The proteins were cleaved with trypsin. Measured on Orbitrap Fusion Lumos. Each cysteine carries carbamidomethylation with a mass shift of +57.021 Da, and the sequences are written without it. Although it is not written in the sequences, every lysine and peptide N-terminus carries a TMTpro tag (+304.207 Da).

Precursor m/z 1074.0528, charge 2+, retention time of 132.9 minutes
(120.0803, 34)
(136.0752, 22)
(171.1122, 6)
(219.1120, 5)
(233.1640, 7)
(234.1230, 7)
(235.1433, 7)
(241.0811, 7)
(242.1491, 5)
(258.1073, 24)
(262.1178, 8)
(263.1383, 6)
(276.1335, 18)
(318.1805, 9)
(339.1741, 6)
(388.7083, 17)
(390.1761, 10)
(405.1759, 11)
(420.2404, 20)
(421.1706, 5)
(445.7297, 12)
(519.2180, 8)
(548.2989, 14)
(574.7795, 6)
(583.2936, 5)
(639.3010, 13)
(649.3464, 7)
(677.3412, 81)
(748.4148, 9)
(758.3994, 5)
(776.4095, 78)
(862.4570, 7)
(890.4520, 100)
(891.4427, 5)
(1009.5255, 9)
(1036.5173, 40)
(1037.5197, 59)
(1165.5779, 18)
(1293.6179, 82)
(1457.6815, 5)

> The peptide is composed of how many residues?
Residue count: 16.

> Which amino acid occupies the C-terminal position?
L/I (leucine or isoleucine).

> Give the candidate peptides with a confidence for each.
* DQEVNFQEYVAFLGAL | 0.99

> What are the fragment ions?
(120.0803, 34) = immonium F
(136.0752, 22) = immonium Y
(171.1122, 6) = internal-VA
(219.1120, 5) = internal-AF
(233.1640, 7) = ?
(234.1230, 7) = internal-NF-CO
(235.1433, 7) = internal-YV-CO
(241.0811, 7) = ?
(242.1491, 5) = y3-H2O
(258.1073, 24) = internal-QE
(262.1178, 8) = internal-NF
(263.1383, 6) = internal-YV
(276.1335, 18) = internal-FQ
(318.1805, 9) = internal-VAF
(339.1741, 6) = ?
(388.7083, 17) = ?
(390.1761, 10) = internal-NFQ
(405.1759, 11) = internal-FQE
(420.2404, 20) = b1
(421.1706, 5) = internal-QEY
(445.7297, 12) = ?
(519.2180, 8) = internal-NFQE
(548.2989, 14) = b2
(574.7795, 6) = ?
(583.2936, 5) = ?
(639.3010, 13) = ?
(649.3464, 7) = a3
(677.3412, 81) = b3
(748.4148, 9) = a4
(758.3994, 5) = b4-H2O
(776.4095, 78) = b4
(862.4570, 7) = a5
(890.4520, 100) = b5
(891.4427, 5) = ?
(1009.5255, 9) = a6
(1036.5173, 40) = ?
(1037.5197, 59) = b6
(1165.5779, 18) = b7
(1293.6179, 82) = ?
(1457.6815, 5) = b9

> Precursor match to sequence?
Referenced to the computed m/z of 1074.0526, the error is +0.1 ppm.

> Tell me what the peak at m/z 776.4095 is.
Peak at m/z 776.4095, assigned b4: the first 4 residues (DQEV), charge 1+.